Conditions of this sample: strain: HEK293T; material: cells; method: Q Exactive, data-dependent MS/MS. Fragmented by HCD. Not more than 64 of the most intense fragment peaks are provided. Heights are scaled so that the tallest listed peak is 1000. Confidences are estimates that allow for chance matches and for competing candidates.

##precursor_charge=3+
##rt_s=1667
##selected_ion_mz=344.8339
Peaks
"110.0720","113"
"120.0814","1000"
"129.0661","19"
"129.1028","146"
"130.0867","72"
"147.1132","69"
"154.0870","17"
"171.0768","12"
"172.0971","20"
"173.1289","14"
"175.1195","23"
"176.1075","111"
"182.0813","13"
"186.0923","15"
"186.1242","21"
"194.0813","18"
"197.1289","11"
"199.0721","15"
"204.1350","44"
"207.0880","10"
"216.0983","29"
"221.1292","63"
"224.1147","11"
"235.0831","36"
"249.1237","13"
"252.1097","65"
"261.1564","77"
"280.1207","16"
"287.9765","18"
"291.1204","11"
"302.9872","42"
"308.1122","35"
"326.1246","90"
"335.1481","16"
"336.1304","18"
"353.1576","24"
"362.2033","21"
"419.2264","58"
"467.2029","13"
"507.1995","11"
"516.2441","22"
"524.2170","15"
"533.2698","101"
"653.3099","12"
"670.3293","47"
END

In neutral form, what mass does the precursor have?
It is 1031.480 Da, since (m/z − 1.00728) × 3 gives that value.

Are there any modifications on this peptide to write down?
No, none.

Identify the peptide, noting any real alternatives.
{"FTNHNGTGGK": "99%"}

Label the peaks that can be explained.
y1	147.11
y2	204.14
y3	261.16
y4	362.20
y5	419.23
y6	533.27
y7	670.33
y7+++	224.11
b2	249.12
y1-H2O	129.10
y1-NH3	130.09
y2-H2O	186.12
y6-NH3	516.24
a2	221.13
int. TN	216.10
int. NH	252.11
int. TNH-H2O	335.15
int. TNH	353.16
int. TNHN	467.20
imm. H	110.07
imm. F	120.08